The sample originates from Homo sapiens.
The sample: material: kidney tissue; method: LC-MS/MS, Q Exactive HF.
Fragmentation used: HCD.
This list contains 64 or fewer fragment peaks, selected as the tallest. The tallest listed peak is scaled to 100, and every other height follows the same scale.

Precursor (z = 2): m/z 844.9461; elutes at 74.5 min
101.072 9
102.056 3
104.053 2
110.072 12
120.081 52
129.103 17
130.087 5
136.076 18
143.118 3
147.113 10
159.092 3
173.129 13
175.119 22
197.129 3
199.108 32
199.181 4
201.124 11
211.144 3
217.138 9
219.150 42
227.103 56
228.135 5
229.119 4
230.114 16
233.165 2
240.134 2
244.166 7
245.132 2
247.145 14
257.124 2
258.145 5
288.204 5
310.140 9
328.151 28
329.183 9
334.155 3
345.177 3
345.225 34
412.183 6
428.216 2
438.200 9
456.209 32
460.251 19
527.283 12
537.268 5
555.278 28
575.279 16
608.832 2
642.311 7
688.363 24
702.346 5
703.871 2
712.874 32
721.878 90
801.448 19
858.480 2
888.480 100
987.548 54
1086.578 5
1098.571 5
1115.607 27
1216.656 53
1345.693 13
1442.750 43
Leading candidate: FVPETQVSLLDN[Deamidated]GLR
Match probability: 0.99
Elemental formula: C75H121N19O25; Calculated mass: 1687.8781 Da; Order taken from the database: F1-V2
Peak labels: {"101.072": "imm(Q)", "102.056": "imm(E)", "120.081": "imm(F)", "173.129": "SL-CO internal", "175.119": "y1", "197.129": "VP internal", "199.108": "PE-CO internal", "201.124": "SL internal", "219.150": "a2", "227.103": "PE internal", "228.135": "QV internal", "229.119": "LD internal", "230.114": "TQ internal", "247.145": "b2", "288.204": "y2", "310.140": "PET-H2O internal", "328.151": "PET internal", "329.183": "TQV internal", "345.225": "y3", "456.209": "PETQ internal", "460.251": "y4", "555.278": "PETQV internal", "575.279": "y5", "608.832": "y11^2+", "642.311": "PETQVS internal", "688.363": "y6", "702.346": "b6", "712.874": "y13-H2O^2+", "721.878": "y13^2+", "801.448": "y7", "888.480": "y8", "987.548": "y9", "1098.571": "y10-NH3", "1115.607": "y10", "1216.656": "y11", "1345.693": "y12", "1442.750": "y13"}